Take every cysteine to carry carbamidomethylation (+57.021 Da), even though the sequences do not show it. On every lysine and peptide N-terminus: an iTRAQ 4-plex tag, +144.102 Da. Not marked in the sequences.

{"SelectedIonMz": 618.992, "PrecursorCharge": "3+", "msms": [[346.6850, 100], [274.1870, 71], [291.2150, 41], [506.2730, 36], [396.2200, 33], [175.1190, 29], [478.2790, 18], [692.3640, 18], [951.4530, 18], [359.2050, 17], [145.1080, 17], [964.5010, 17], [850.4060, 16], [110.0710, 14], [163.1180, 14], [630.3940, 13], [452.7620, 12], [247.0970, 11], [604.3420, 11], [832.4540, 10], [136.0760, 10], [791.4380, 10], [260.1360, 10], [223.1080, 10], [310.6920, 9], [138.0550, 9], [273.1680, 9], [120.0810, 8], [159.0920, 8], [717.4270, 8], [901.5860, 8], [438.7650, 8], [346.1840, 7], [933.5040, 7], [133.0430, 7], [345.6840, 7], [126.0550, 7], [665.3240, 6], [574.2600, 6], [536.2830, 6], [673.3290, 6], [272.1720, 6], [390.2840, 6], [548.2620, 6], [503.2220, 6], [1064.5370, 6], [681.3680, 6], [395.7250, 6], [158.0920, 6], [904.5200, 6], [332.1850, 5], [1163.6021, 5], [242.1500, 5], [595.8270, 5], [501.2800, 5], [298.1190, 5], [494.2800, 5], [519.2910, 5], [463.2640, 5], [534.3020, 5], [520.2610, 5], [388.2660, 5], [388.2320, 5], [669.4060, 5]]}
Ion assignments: b3^2+ at 346.69, y2 at 274.19, b4^2+ at 396.22, y1 at 175.12, b3 at 692.36, y8 at 951.45, cleaved tag at 145.11, y7 at 850.41, b5^2+ at 452.76, b4 at 791.44, Imm-F at 120.08, Imm-C(cam) at 133.04, y5 at 665.32, y4 at 536.28, y9 at 1064.54, y1-NH3 at 158.09, b5 at 904.52, y10 at 1163.60, b8^2+ at 595.83, b6-H2O^2+ at 494.28, internal-KD at 388.23
Peptide call: CKDVLTGQEFDVR
Conf.: secure
Modified residues: only the fixed ones
Monoisotopic mass: 1853.9549 Da
Intensity explained: 48%
Backbone bonds with an ion: 8 of 12

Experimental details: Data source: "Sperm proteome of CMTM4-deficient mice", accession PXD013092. This one is from Mus musculus. Sample details: material: sperm; itraq mix: Cmtm4 knockout and wild type. The enzyme used for digestion was trypsin. Acquisition was done on Q Exactive.